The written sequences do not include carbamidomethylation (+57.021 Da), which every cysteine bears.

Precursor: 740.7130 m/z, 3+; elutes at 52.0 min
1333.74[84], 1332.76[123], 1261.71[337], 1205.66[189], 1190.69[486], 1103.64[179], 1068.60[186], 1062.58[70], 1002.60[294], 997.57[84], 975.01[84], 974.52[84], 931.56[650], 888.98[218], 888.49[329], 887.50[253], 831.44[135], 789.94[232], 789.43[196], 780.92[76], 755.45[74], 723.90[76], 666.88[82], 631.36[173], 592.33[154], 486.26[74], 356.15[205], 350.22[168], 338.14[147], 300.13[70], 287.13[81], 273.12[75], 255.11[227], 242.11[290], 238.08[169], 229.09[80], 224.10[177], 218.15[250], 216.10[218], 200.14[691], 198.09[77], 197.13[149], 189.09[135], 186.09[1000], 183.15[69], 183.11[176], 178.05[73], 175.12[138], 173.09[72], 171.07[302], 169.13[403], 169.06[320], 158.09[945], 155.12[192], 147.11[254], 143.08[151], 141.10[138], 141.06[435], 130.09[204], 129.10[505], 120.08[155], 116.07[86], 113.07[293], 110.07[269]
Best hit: NASTANTNNAASTAPLRISFAK
Match probability: 99%
Theoretical neutral mass: 2219.1295 Da; From protein: DNA-directed RNA polymerase subunit beta (rpoB, Q9L0L0); Protein positions: 6-27; Order not fixed by the main ion series: N1-A2, T4-A5, P15-S19
Fragment assignments:
1333.74[84] (unassigned), 1332.76[123] (y13), 1261.71[337] (y12), 1205.66[189] (unassigned), 1190.69[486] (y11), 1103.64[179] (y10), 1068.60[186] (unassigned), 1062.58[70] (unassigned), 1002.60[294] (y9), 997.57[84] (unassigned), 975.01[84] (unassigned), 974.52[84] (y19^2), 931.56[650] (y8), 888.98[218] (unassigned), 888.49[329] (y17^2), 887.50[253] (unassigned), 831.44[135] (y16^2), 789.94[232] (unassigned), 789.43[196] (unassigned), 780.92[76] (y15^2), 755.45[74] (unassigned), 723.90[76] (y14^2), 666.88[82] (y13^2), 631.36[173] (y12^2), 592.33[154] (unassigned), 486.26[74] (unassigned), 356.15[205] (b4-18), 350.22[168] (unassigned), 338.14[147] (unassigned), 300.13[70] (int(NNA)), 287.13[81] (int(TAN)), 273.12[75] (b3), 255.11[227] (b3-18), 242.11[290] (unassigned), 238.08[169] (unassigned), 229.09[80] (int(NN)), 224.10[177] (unassigned), 218.15[250] (y2), 216.10[218] (int(NT)), 200.14[691] (y2-18), 198.09[77] (int(NT-18)), 197.13[149] (unassigned), 189.09[135] (int(ST)), 186.09[1000] (b2), 183.15[69] (unassigned), 183.11[176] (y3^2), 178.05[73] (unassigned), 175.12[138] (unassigned), 173.09[72] (int(TA)), 171.07[302] (int(ST-18)), 169.13[403] (unassigned), 169.06[320] (b2-17), 158.09[945] (a2), 155.12[192] (unassigned), 147.11[254] (y1), 143.08[151] (int(AA)), 141.10[138] (unassigned), 141.06[435] (unassigned), 130.09[204] (y1-17), 129.10[505] (y1-18), 120.08[155] (imm F), 116.07[86] (unassigned), 113.07[293] (unassigned), 110.07[269] (unassigned)

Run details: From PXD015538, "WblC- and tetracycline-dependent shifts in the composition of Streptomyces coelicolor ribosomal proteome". Species sampled: Streptomyces coelicolor A3(2). Conditions of this sample: strain: A3(2); material: 70S ribosome fraction; genotype: wblC deletion mutant; treatment: tetracycline; dose: 0.25 µg/ml; time: 2 h. Proteins were digested with trypsin. Measured on Q Exactive (HCD).